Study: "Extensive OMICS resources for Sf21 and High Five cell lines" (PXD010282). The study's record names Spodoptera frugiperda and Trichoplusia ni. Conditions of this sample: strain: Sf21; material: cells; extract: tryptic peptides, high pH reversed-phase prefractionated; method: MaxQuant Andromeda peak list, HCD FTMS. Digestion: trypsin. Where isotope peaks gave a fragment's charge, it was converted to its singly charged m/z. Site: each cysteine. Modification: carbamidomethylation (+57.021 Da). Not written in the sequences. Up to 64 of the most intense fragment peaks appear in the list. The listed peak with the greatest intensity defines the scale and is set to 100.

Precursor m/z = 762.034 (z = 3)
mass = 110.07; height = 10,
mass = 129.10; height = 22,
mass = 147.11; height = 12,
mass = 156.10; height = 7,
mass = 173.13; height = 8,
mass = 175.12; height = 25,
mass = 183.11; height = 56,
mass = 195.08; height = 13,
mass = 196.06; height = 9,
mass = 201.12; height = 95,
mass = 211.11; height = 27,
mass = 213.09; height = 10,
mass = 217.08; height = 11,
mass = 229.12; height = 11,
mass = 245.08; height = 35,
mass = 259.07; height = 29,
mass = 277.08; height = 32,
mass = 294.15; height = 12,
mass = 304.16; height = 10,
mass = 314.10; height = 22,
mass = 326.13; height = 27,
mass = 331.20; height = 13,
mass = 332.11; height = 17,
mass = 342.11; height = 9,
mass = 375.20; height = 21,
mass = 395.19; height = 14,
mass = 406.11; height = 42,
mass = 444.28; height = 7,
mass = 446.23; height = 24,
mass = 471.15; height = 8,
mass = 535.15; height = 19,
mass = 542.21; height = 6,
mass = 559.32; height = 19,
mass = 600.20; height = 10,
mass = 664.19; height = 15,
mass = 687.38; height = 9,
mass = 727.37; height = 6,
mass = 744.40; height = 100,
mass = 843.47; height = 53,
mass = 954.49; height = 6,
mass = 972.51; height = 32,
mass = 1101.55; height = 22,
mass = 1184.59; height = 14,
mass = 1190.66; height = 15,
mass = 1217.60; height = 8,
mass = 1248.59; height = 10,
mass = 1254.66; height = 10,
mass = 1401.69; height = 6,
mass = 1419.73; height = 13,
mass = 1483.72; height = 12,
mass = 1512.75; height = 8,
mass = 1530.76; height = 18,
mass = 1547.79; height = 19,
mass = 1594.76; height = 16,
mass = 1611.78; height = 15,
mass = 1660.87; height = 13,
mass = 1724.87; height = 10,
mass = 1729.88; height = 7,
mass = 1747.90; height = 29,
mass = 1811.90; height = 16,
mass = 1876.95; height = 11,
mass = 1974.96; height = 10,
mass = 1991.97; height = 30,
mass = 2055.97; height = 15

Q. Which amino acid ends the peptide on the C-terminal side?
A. Residue: lysine (K).

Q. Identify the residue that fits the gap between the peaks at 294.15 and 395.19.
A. The gap equals 101.04 and corresponds to threonine (T), which has a residue mass of 101.05.

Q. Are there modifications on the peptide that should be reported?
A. Yes. Modification entry: oxidation on M18.

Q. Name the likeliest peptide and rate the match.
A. EVDESIQNDERPVHQLTM[Oxidation]K
Confidence: confident, 99%
Runners-up: none

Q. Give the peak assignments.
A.
- a2, 201.12
- y17-CH4SO, 1991.97
- y15-CH4SO, 1747.90
- b3-H2O, 326.13
- b2-H2O, 211.11
- y1-H2O, 129.10
- int DES-H2O, 314.10
- y13-CH4SO, 1547.79
- int DES, 332.11
- y15, 1811.90
- y13-NH3, 1594.76
- y17, 2055.97
- y10-CH4SO, 1190.66
- y13, 1611.78
- y3, 395.19
- y14-CH4SO, 1660.87
- y3-CH4SO, 331.20
- y12-CH4SO, 1419.73
- y12, 1483.72
- y1, 147.11
- y2, 294.15
- b2, 229.12
- y16-CH4SO, 1876.95
- H immonium, 110.07
- y10, 1254.66
- y14, 1724.87
- y4-CH4SO, 444.28
- b5-H2O, 542.21

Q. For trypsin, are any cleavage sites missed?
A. The peptide contains none.

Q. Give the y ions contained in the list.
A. y1, y2, y3, y10, y12, y13, y14, y15 and y17.

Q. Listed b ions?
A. b2.

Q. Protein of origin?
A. Serine/threonine-protein kinase RIO2 (LOC118274160, A0A9R0DCB8, Spodoptera frugiperda), residues 355 to 373 (other genes whose proteins hold it: 1).